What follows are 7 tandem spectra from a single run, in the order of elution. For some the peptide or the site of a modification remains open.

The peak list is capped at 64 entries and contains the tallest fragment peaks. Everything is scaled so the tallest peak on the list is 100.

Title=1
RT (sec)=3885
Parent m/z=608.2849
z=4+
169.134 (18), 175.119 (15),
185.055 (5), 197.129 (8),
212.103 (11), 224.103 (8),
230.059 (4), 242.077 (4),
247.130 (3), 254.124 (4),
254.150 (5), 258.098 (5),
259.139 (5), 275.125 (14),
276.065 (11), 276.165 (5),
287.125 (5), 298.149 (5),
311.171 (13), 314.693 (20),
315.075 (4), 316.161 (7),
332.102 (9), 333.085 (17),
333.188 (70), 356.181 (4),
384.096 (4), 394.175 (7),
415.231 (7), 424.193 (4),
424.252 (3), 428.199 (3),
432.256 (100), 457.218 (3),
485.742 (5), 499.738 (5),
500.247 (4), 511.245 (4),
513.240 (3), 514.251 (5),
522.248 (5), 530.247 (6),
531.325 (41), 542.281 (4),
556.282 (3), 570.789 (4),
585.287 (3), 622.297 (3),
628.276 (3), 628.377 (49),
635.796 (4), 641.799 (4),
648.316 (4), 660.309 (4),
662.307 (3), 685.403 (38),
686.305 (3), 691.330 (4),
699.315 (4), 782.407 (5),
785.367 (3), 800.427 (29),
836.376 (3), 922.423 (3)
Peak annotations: no assignments
Possible peptides: no peptide assigned

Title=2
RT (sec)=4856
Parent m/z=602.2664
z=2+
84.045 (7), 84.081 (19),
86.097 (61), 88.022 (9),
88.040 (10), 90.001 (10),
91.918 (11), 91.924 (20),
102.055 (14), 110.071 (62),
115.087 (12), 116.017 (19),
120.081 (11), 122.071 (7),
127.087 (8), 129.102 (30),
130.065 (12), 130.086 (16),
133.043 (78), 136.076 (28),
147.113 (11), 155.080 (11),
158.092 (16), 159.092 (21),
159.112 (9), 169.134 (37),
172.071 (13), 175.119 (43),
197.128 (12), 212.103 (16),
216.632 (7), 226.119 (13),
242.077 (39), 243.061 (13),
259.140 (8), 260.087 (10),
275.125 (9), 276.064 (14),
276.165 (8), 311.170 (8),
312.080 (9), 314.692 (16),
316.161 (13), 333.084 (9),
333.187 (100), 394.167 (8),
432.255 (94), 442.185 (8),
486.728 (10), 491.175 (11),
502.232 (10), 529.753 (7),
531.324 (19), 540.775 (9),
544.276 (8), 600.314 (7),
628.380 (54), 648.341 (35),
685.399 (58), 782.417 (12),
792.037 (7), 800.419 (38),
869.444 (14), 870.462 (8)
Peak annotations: no assignments
Possible peptides: unidentified

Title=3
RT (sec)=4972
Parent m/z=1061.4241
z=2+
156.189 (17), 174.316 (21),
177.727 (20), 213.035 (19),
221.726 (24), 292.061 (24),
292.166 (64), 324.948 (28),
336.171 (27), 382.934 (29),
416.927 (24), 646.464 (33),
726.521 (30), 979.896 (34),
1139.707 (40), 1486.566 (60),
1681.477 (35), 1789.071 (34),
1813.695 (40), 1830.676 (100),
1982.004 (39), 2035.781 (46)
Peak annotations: no assignments
Possible peptides: unknown

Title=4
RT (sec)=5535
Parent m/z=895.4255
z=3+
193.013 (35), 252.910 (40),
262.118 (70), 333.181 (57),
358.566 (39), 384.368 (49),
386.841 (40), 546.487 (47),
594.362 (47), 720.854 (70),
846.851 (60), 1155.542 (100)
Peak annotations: 262.118 -> b2 | 333.181 -> y3 | 720.854 -> y13++ | 1155.542 -> y21++
Possible peptides:
1. FNIDGNNERPSPPPNVDYPLDGEK (prob. 0.60)

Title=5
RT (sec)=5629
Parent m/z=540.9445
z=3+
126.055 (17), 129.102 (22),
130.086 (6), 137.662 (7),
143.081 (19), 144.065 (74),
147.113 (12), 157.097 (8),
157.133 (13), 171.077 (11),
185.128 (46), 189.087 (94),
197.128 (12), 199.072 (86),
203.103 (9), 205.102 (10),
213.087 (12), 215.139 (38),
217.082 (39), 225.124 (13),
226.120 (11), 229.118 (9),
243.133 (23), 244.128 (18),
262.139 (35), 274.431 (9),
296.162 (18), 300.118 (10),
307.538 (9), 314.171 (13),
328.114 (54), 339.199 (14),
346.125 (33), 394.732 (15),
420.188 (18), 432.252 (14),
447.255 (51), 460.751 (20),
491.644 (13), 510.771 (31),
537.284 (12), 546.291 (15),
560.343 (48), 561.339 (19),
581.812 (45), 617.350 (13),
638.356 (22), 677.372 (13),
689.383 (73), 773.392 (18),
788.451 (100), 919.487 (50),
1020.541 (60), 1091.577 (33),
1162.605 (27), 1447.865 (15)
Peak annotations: 129.102 -> y1-H2O | 130.086 -> y1-NH3 | 143.081 -> internal-AA | 147.113 -> y1 | 157.133 -> internal-LA-CO | 185.128 -> internal-LA | 189.087 -> a2 | 199.072 -> b2-H2O | 215.139 -> internal-EL-CO | 217.082 -> b2 | 225.124 -> internal-EL-H2O | 229.118 -> internal-VE | 243.133 -> internal-EL | 244.128 -> y2-H2O | 262.139 -> y2 | 296.162 -> internal-ELA-H2O | 314.171 -> internal-ELA | 328.114 -> b3-H2O | 346.125 -> b3 | 394.732 -> y7++ | 447.255 -> y4 | 510.771 -> y9++ | 537.284 -> y10-H2O++ | 546.291 -> y10++ | 560.343 -> y5 | 581.812 -> y11++ | 638.356 -> y12++ | 689.383 -> y6 | 788.451 -> y7 | 919.487 -> y8 | 1020.541 -> y9 | 1091.577 -> y10 | 1162.605 -> y11
Possible peptides:
1. DTELAATMVELGKDK (prob. 0.99)
Elemental formula: C68H117N17O26S
Monoisotopic mass: 1619.8076 Da
Bonds covered: 12 of 14

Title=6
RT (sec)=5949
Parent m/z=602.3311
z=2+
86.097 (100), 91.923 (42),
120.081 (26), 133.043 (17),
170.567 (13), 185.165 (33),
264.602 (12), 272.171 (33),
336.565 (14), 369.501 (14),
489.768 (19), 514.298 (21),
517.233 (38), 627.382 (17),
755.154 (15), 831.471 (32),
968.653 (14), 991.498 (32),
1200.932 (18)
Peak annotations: 86.097 -> Imm-L/I | 120.081 -> Imm-F | 133.043 -> Imm-C(cam) | 185.165 -> a2 | 272.171 -> y2 | 514.298 -> y4 | 627.382 -> y5 | 831.471 -> y7 | 991.498 -> y8
Possible peptides:
1. LVC(cam)GFILEPR (prob. 0.99)
Elemental formula: C55H90N14O14S
Monoisotopic mass: 1202.6482 Da
Bonds covered: 5 of 9

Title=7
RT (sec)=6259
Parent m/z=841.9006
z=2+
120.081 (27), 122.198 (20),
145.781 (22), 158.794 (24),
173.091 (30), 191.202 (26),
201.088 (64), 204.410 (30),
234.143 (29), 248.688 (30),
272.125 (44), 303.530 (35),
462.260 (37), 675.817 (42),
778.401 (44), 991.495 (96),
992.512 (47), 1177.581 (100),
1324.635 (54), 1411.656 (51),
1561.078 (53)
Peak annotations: 120.081 -> Imm-F | 173.091 -> a2 | 201.088 -> b2 | 234.143 -> y2 | 272.125 -> b3 | 462.260 -> y4 | 991.495 -> y9 | 1177.581 -> y10 | 1324.635 -> y11 | 1411.656 -> y12
Possible peptides:
1. AEASFWTAEEVDLSK (prob. 0.99)
Elemental formula: C75H111N17O27
Monoisotopic mass: 1681.7835 Da
Bonds covered: 7 of 14

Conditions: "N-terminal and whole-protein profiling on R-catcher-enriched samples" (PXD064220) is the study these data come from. Sampled organism(s): Homo sapiens. Sample details: material: cell line lysate, R-catcher-enriched proteins; treatment: R-catcher pull-down (N-terminal arginylation binder); extract: whole-protein tryptic digest, high-pH RPLC fractionated; fraction: high-pH fraction 09. Enzyme used for proteolysis: trypsin. Setup: Q Exactive, HCD.